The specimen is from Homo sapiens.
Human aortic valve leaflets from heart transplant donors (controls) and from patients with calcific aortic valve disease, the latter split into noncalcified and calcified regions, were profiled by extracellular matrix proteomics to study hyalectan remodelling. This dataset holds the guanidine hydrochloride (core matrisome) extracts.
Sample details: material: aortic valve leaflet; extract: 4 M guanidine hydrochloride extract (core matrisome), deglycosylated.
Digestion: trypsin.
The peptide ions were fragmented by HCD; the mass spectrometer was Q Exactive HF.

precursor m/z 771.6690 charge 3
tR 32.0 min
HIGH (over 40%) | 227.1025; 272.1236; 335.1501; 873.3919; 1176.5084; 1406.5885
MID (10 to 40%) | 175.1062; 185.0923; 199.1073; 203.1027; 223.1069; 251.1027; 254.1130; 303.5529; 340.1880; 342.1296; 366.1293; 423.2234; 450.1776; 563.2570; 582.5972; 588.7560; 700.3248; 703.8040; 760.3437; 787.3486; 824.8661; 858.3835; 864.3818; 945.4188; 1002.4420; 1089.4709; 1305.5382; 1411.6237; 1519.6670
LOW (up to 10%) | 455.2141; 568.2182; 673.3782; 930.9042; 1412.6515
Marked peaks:
y2+ 335.1501
y3+ 450.1776
y4+ 563.2570
y5+ 700.3248
y6+ 787.3486
y7+ 858.3835
y8+ 945.4188
y9+ 1002.4420
y10+ 1089.4709
y11+ 1176.5084
y11++ 588.7560
y12+ 1305.5382
y13+ 1406.5885
y13++ 703.8040
y14+ 1519.6670
y14++ 760.3437
y15++ 824.8661
y16++ 873.3919
y17++ 930.9042
b2+ 203.1027
b5+ 568.2182
y16-H2O++ 864.3818
b2-H2O+ 185.0923
b3-H2O+ 272.1236
a2+ 175.1062
internal PE-CO 199.1073
internal SY-CO 223.1069
internal PE 227.1025
internal SY 251.1027
internal PEL 340.1880
internal DPE 342.1296
internal SYD 366.1293
internal DPEL 455.2141
Peptide call: TTSYDPELTESSGSASHIDC(cam)R 99%
Formula: C93H145N27O40S
Calculated monoisotopic mass: 2311.9863 Da
Bond coverage: 17 of 20
Species: Homo sapiens
Neutral mass: 2311.985 Da
Specificity: one end was not made by the enzyme